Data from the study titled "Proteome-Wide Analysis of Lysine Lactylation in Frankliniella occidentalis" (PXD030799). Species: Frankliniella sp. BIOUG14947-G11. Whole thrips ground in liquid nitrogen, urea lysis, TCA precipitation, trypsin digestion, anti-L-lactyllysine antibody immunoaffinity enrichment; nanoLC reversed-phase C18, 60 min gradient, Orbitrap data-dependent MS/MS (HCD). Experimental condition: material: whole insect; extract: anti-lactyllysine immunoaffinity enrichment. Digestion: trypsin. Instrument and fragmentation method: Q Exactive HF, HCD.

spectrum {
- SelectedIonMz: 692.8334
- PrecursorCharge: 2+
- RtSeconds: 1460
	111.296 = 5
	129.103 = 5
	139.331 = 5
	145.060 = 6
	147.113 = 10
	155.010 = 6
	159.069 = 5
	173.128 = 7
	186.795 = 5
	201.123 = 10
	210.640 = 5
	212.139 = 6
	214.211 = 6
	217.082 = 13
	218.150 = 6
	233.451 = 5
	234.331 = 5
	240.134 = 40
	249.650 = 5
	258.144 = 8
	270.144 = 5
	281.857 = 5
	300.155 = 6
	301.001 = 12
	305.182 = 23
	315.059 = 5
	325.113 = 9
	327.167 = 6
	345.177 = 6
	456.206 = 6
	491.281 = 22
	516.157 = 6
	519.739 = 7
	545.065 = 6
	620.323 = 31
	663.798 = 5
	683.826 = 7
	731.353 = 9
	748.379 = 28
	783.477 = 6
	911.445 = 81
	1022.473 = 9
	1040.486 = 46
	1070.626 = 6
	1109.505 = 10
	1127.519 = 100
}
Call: GSLSEYQEK(+58.01)SAK
How sure: likely
Fragment assignments:
  147.113 y1+
  218.150 y2+
  305.182 y3+
  491.281 y4+
  620.323 y5+
  748.379 y6+
  911.445 y7+
  1040.486 y8+
  1127.519 y9+
  145.060 b2+
  258.144 b3+
  345.177 b4+
  129.103 y1-H2O+
  201.123 y2-NH3+
  731.353 y6-NH3+
  1022.473 y8-H2O+
  1109.505 y9-H2O+
  240.134 b3-H2O+
  327.167 b4-H2O+
  456.206 b5-H2O+
  683.826 parent-H2O++
  217.082 internal SE